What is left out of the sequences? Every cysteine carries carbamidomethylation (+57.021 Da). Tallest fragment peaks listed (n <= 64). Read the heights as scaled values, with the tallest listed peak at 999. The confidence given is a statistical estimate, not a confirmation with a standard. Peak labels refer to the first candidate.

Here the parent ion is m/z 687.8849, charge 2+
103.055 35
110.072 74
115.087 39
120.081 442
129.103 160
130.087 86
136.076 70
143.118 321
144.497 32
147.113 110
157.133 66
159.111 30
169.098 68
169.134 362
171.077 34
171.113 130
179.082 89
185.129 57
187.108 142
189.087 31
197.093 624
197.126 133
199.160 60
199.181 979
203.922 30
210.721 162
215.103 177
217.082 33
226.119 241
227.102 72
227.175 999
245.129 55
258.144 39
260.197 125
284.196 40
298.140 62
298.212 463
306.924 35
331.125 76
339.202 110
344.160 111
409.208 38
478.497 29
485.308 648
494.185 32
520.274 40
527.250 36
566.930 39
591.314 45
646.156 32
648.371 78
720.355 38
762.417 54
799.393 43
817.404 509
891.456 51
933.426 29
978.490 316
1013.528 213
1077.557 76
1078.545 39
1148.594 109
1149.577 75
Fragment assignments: y1-18 (129.103) | y1-17 (130.087) | Y immonium (136.076) | int. AV-28 (143.118) | y1 (147.113) | int. LA-28 (157.133) | int. VS-18 (169.098) | int. AV (171.113) | int. LA (185.129) | int. VS (187.108) | int. SE-28 (189.087) | a2 (199.181) | int. SE (217.082) | int. PQ (226.119) | b2 (227.175) | int. AVS (258.144) | y2 (260.197) | int. LAV (284.196) | b3 (298.212) | int. SEN (331.125) | int. PQL (339.202) | y4 (485.308) | int. SENY (494.185) | y5 (648.371) | y6 (762.417) | y7 (891.456) | y8 (978.490) | y9 (1077.557) | y10 (1148.594)
Assignment: LLAVSENYPQLK (near certain, 99%)
Molecular formula: C63H103N15O19; Mass error: -0.2 ppm; Bonds covered: 9 of 11; From protein: LemA family protein (H16_A0733, Q0KDP0); Measured neutral mass: 1373.755 Da; Order taken from the database: P9-Q10

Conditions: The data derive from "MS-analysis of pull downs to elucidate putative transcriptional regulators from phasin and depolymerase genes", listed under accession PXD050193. Origin (species): Cupriavidus necator H16. Sample conditions: strain: Re2058/pCB113 (derived from H16); material: promoter pull-down eluate from crude protein extract; medium: mineral salts medium with canola oil and urea; treatment: promoter DNA pull-down. Enzyme used for proteolysis: trypsin. Which instrument? Q Exactive HF. Fragment peaks have been charge-reduced to 1+ wherever their charge could be determined.